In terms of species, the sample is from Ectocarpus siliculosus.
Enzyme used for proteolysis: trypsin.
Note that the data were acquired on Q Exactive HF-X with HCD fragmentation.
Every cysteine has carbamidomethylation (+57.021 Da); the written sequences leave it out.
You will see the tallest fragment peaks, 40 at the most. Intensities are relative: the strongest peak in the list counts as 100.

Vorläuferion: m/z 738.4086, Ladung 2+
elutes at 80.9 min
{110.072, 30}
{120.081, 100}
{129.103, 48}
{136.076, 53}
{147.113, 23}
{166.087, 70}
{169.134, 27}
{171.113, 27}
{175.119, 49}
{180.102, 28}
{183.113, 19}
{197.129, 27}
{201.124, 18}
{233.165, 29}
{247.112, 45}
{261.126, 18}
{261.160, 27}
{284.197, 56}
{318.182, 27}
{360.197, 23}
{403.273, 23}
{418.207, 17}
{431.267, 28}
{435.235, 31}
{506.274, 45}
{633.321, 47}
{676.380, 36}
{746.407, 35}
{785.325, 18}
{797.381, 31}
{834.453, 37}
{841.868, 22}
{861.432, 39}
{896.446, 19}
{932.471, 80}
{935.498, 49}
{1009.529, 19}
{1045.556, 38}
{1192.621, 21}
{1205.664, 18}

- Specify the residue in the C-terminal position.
  Lysine, K.

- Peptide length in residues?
  15 amino acid residues.

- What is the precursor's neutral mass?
  By the relation M = (m/z − 1.00728) × 2, M is 1474.803 Da.

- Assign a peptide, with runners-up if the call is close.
  LGLFLADIGGSGEVK 99%

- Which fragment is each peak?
  147.113 y1 | 633.321 y7 | 746.407 y8 | 861.432 y9 | 932.471 y10 | 1045.556 y11 | 1192.621 y12 | 171.113 b2 | 284.197 b3 | 431.267 b4 | 129.103 y1-H2O | 403.273 a4 | 318.182 int GLF | 120.081 imm. F

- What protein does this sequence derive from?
  acylaminoacyl-peptidase (Esi_0207_0039, D7FQR6), residues 190 to 204.

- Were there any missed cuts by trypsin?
  The peptide contains none.

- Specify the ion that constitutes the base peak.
  m/z 120.081 is due to imm. F, that is, the immonium ion of phenylalanine.

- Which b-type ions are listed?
  b2, b3 and b4.